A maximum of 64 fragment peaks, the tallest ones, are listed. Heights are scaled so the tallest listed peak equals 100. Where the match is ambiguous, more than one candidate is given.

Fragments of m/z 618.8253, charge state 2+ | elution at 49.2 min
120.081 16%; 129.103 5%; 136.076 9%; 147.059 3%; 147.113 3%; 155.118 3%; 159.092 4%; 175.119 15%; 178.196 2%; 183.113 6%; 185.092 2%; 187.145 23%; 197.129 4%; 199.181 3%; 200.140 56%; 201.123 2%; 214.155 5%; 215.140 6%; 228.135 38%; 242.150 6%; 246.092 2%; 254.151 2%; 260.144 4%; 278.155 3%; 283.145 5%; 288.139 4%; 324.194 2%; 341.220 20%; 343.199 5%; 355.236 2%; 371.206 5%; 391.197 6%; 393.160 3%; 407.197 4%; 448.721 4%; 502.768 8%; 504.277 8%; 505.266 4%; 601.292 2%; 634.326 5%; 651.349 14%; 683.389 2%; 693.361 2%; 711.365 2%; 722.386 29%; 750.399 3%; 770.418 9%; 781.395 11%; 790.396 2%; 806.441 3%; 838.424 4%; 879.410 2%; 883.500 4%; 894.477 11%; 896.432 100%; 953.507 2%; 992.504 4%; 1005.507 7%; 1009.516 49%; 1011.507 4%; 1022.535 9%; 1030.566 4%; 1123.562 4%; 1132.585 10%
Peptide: NLIC[+71.0371]AFLTDR, high, 90%
PTMs: propionamide on C4 | Elemental formula: C54H89N15O16S | Calculated monoisotopic mass: 1235.6332 Da | Error: +2.3 ppm | Intensity explained: 69% | Bond coverage: 7 of 9 | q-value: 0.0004
Marked peaks: imm(F) 120.08, y1+ 175.12, int(LT-CO) 187.15, int(LT-H2O) 197.13, a2+ 200.14, int(LT) 215.14, b2+ 228.14, int(C[+71.0371]A) 246.09, int(IC[+71.0371]-CO) 260.14, int(IC[+71.0371]) 288.14, b3-NH3+ 324.19, b3+ 341.22, y3+ 391.20, int(C[+71.0371]AF) 393.16, y7++ 448.72, y4+ 504.28, y8++ 505.27, y5-NH3+ 634.33, y5+ 651.35, y6+ 722.39, y7-NH3+ 879.41, y7+ 896.43, y8+ 1009.52

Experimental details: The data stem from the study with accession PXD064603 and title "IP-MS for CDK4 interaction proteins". The biological material was derived from Homo sapiens. Sample conditions: strain: HEK-293T; material: cells; genotype: Flag empty vector; treatment: anti-Flag immunoprecipitation; time: 48 h after transfection; extract: Flag M2-agarose pull-down, SDS-PAGE. Proteolysis: trypsin. MS/MS on Orbitrap Fusion Lumos, fragmentation by HCD.